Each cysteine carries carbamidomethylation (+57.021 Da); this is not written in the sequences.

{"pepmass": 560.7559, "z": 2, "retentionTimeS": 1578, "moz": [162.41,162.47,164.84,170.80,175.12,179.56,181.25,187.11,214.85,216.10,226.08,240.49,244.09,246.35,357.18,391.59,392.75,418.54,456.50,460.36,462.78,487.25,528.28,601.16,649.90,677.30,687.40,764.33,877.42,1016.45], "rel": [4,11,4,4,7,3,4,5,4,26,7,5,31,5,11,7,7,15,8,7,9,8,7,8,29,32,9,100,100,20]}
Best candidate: NELSDMQQR
P(correct): 0.95
Alternative assignments: none
Monoisotopic mass: 1119.4979 Da
Precursor mass error: -0.6 ppm
Share of listed intensity explained: 63%
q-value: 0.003
Precursor neutral mass: 1119.497 Da
Fragment assignments:
- 175.12: y1
- 677.30: y5
- 764.33: y6
- 877.42: y7
- 244.09: b2
- 357.18: b3
- 226.08: b2-H2O
- 216.10: a2

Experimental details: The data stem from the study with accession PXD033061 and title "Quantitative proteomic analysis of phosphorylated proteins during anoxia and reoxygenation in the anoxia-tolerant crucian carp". Source organism: Carassius carassius. The protease used was trypsin. The experiment used Q Exactive as its mass spectrometer.